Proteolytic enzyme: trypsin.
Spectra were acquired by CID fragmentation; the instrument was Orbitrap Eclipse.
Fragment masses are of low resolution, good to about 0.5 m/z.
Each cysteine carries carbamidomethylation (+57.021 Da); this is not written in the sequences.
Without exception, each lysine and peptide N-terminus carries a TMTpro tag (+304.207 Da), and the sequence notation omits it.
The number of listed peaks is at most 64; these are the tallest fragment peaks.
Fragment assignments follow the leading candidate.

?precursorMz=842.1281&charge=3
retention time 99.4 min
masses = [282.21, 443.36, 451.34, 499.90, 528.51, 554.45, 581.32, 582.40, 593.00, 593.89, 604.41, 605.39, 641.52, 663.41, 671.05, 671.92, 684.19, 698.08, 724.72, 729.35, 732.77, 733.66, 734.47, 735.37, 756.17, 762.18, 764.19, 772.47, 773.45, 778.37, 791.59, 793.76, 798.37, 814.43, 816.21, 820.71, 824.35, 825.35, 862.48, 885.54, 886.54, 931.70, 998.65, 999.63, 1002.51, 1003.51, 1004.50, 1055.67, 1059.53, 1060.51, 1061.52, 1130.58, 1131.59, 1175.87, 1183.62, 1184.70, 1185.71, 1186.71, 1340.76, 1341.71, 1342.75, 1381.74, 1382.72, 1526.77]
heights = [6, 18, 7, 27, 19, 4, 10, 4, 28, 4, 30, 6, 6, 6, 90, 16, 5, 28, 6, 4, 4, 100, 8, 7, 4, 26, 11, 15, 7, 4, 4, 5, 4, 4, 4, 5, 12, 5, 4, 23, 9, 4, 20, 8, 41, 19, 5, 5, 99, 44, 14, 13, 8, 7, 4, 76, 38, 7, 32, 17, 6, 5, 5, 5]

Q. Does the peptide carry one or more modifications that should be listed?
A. No, none to report.

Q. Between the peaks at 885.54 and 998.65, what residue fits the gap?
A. The peaks are 113.11 apart, matching leucine or isoleucine (L/I) with residue mass 113.08.

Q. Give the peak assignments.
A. 443.36 b(6)++; 499.90 b(7)++; 528.51 b(8)++; 593.00 b(9)++; 604.41 b(3); 605.39 b(3) iso1; 641.52 b(10)++; 663.41 y(5); 671.05 y(12)++; 698.08 b(11)++; 733.66 b(12)++; 762.18 b(13)++; 764.19 y(14)++; 772.47 b(5); 773.45 b(5) iso1; 820.71 y(15)++; 885.54 b(6); 886.54 b(6) iso1; 931.70 b(16)++; 998.65 b(7); 999.63 b(7) iso1; 1002.51 y(8); 1003.51 y(8) iso1; 1055.67 b(8); 1059.53 y(9); 1060.51 y(9) iso1; 1130.58 y(10); 1131.59 y(10) iso1; 1175.87 b(20)++; 1184.70 b(9); 1185.71 b(9) iso1; 1340.76 y(12); 1341.71 y(12) iso1; 1526.77 y(14)

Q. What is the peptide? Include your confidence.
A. EAVPALLGEPLAGPELDEMLR
Conf.: 0.99
Competing matches: none close

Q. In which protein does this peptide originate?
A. Calcium-binding protein 4 (CABP4, P57796), residues 233 to 253.